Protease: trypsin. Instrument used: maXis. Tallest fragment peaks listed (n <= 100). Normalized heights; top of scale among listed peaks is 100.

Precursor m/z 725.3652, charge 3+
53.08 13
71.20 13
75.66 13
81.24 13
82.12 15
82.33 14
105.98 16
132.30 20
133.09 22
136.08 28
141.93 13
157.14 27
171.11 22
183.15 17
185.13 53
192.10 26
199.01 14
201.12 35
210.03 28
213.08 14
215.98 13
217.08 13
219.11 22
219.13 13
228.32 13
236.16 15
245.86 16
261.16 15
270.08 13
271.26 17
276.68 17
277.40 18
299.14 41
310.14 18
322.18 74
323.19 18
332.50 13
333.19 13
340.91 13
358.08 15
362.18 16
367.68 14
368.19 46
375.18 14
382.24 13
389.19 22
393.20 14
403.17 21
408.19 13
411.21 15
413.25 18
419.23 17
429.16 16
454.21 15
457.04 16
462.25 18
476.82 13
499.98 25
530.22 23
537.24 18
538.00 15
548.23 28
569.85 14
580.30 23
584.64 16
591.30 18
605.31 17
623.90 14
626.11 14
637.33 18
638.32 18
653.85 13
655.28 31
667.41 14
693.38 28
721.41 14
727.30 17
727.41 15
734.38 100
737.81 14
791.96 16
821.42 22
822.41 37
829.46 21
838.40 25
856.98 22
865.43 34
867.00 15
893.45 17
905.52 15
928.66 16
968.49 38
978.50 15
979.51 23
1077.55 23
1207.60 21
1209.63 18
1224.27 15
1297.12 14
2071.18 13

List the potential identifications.
YYDGRPIIVEFSPVTDFR 99%

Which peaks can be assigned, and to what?
y2+: 322.18
y3++: 219.11
y5+: 637.33
y6+: 734.38
y7+: 821.42
y7++: 411.21
y8+: 968.49
b5+: 655.28
b7+: 865.43
b8+: 978.50
y14-H2O++: 829.46
a2+: 299.14
Imm-Y: 136.08